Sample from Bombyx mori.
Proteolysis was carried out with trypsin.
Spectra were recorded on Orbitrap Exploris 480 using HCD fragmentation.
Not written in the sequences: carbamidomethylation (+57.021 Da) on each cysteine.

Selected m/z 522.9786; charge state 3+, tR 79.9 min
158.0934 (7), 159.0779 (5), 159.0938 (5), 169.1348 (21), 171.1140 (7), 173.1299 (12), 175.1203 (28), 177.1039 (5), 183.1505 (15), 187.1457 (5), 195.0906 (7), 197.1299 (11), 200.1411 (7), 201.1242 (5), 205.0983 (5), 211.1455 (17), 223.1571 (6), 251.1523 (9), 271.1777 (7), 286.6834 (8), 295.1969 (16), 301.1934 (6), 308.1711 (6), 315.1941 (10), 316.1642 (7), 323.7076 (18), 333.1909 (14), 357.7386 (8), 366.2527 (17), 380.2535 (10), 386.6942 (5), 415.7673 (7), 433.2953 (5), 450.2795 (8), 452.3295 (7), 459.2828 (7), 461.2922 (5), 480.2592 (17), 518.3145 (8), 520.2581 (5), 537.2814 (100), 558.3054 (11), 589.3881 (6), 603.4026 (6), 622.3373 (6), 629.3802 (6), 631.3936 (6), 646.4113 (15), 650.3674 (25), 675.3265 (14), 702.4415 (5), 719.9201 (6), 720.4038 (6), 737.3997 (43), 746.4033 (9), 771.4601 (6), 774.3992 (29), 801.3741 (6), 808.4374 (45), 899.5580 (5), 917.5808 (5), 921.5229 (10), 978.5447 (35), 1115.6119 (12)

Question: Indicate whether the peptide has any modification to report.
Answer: Negative.

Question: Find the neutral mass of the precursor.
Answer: Neutral mass = 3 × (m/z − 1.00728) = 1565.914 Da.

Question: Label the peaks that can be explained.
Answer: [(175.1203, "y1"), (333.1909, "y3"), (480.2592, "y4"), (537.2814, "y5"), (650.3674, "y6"), (737.3997, "y7"), (808.4374, "y8"), (921.5229, "y9"), (978.5447, "y10"), (1115.6119, "y11"), (558.3054, "y11^2"), (719.9201, "y14^2"), (452.3295, "b4"), (589.3881, "b5"), (295.1969, "b5^2"), (646.4113, "b6"), (323.7076, "b6^2"), (380.2535, "b7^2"), (415.7673, "b8^2"), (459.2828, "b9^2"), (158.0934, "y1-NH3"), (316.1642, "y3-NH3"), (520.2581, "y5-NH3"), (286.6834, "b5-NH3^2"), (629.3802, "b6-NH3"), (315.1941, "b6-NH3^2"), (899.5580, "b9-H2O"), (450.2795, "b9-H2O^2"), (159.0779, "AS internal"), (171.1140, "GL internal"), (173.1299, "SL-CO internal"), (177.1039, "GF-CO internal"), (183.1505, "PI-CO internal"), (195.0906, "HG internal"), (201.1242, "SL internal"), (205.0983, "GF internal"), (211.1455, "PI internal"), (223.1571, "LH-CO internal"), (251.1523, "LH internal"), (461.2922, "PILH internal"), (518.3145, "PILHG internal"), (631.3936, "PILHGL internal")]

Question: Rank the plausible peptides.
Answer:
1) KPILHGLASLGFSAR (0.99)